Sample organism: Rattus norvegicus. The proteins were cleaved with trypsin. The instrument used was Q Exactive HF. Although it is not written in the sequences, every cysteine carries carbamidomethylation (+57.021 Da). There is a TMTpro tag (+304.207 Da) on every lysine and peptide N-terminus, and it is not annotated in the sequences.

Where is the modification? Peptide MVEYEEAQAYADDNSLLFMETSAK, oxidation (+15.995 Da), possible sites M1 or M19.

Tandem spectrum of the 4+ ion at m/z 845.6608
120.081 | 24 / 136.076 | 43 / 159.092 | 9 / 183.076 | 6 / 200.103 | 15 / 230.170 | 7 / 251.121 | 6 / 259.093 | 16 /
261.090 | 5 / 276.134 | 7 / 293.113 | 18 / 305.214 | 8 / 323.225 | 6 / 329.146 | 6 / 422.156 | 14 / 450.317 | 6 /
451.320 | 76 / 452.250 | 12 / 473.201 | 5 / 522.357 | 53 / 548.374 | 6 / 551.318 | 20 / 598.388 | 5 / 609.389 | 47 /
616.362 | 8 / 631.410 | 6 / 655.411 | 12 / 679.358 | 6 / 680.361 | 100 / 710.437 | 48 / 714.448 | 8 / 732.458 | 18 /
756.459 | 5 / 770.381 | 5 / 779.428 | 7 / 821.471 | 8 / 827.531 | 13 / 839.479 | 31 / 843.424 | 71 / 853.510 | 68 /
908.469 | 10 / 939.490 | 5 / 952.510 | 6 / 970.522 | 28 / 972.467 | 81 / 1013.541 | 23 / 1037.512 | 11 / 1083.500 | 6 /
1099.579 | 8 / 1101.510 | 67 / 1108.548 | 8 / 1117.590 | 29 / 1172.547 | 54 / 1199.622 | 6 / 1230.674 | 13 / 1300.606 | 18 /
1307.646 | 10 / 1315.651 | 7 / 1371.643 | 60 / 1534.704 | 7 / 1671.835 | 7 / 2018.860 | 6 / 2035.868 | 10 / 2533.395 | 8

Modified at M1: M[+15.9949]VEYEEAQAYADDNSLLFMETSAK. The fragment evidence, b3+ at 680.361, b4+ at 843.424 and b5+ at 972.467, agrees with M1 but not with M19.

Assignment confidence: high
Fragment annotation: 451.320 -> y1+ | 522.357 -> y2+ | 609.389 -> y3+ | 710.437 -> y4+ | 839.479 -> y5+ | 970.522 -> y6+ | 1117.590 -> y7+ | 1230.674 -> y8+ | 452.250 -> b1+ | 551.318 -> b2+ | 680.361 -> b3+ | 843.424 -> b4+ | 972.467 -> b5+ | 1101.510 -> b6+ | 1172.547 -> b7+ | 1300.606 -> b8+ | 1371.643 -> b9+ | 1534.704 -> b10+ | 821.471 -> y5-H2O+ | 952.510 -> y6-H2O+ | 1099.579 -> y7-H2O+ | 616.362 -> b3-CH4SO+ | 779.428 -> b4-CH4SO+ | 908.469 -> b5-CH4SO+ | 1037.512 -> b6-CH4SO+ | 1083.500 -> b6-H2O+ | 1108.548 -> b7-CH4SO+ | 1307.646 -> b9-CH4SO+ | 2018.860 -> b15-H2O+ | 200.103 -> int AQ | 259.093 -> int EE | 261.090 -> int ME | 293.113 -> int EY | 329.146 -> int EAQ | 422.156 -> int EYE | 120.081 -> Imm-F | 136.076 -> Imm-Y | 305.214 -> cleaved tag